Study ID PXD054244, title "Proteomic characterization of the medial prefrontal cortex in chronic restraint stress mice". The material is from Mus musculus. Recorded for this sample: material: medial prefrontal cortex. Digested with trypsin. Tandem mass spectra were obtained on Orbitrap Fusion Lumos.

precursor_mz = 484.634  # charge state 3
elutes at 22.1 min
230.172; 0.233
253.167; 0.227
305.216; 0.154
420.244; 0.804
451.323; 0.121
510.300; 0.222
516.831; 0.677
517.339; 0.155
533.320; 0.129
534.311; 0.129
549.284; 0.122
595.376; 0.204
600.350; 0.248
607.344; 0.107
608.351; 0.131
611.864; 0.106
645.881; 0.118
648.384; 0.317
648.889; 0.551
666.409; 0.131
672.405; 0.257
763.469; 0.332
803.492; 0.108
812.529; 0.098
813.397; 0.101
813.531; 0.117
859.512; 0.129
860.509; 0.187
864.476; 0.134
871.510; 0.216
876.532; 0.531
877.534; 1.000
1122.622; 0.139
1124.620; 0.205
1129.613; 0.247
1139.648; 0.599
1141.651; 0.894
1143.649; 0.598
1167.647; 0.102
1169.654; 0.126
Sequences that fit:
  [+304.2071]-DLRPAGSK[+304.2071], 0.99
Modified residues: a TMTpro tag on the N-terminus and a TMTpro tag on K8; Elemental formula: C51[13C]14H112N14[15N]4O18; Monoisotopic mass: 1450.8753 Da; Share of listed intensity explained: 24%; Bonds covered: 5 of 7; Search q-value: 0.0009; Protein match: Very-long-chain enoyl-CoA reductase (Tecr, Q9CY27); Species: Mus musculus; Residues the ladder does not order: L2-R3, G6-S7
Annotated peaks: 305.216 -> whole tag, 420.244 -> b1, 451.323 -> y1, 516.831 -> y7²⁺, 595.376 -> y3, 666.409 -> y4, 672.405 -> b3-NH3, 763.469 -> y5